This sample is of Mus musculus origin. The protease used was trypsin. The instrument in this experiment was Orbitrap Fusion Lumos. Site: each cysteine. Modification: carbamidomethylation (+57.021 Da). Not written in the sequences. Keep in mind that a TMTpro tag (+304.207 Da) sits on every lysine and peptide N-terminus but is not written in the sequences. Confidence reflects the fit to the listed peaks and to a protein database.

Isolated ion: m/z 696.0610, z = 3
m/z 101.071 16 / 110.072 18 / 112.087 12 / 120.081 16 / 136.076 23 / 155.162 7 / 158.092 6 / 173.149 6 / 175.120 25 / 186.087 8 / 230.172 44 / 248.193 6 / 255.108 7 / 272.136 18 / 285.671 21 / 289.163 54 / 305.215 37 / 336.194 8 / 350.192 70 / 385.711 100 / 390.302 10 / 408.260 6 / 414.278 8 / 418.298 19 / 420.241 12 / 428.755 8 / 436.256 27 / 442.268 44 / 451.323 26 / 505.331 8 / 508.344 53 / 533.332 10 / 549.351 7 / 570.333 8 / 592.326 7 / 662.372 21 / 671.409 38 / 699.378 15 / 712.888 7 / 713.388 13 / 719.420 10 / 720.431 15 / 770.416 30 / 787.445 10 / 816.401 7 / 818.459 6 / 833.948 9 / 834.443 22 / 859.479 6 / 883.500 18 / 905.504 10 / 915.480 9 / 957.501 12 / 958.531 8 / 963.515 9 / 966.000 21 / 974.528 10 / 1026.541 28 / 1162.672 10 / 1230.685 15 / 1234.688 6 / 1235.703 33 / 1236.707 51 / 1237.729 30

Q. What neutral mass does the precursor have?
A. 2085.161 Da, obtained as 3 × (m/z − 1.00728).

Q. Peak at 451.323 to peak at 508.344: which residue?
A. That is a gap of 57.021, so it matches glycine (G) (residue mass 57.021).

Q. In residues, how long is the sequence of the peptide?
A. 13 residues long.

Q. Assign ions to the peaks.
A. 451.323 -> y1; 508.344 -> y2; 671.409 -> y3; 905.504 -> y5; 570.333 -> b2; 285.671 -> b2 2+; 699.378 -> b3; 350.192 -> b3 2+; 770.416 -> b4; 385.711 -> b4 2+; 883.500 -> b5; 414.278 -> a1; 158.092 -> int GQ-CO; 186.087 -> int GQ; 101.071 -> imm(Q); 110.072 -> imm(H); 120.081 -> imm(F); 136.076 -> imm(Y); 305.215 -> tag ion

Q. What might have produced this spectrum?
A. HQEALIGQSFYGK [secure]

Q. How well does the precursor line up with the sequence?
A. Referenced to the computed m/z of 696.0574, the error is +5.1 ppm.

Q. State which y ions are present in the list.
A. y1, y2, y3 and y5.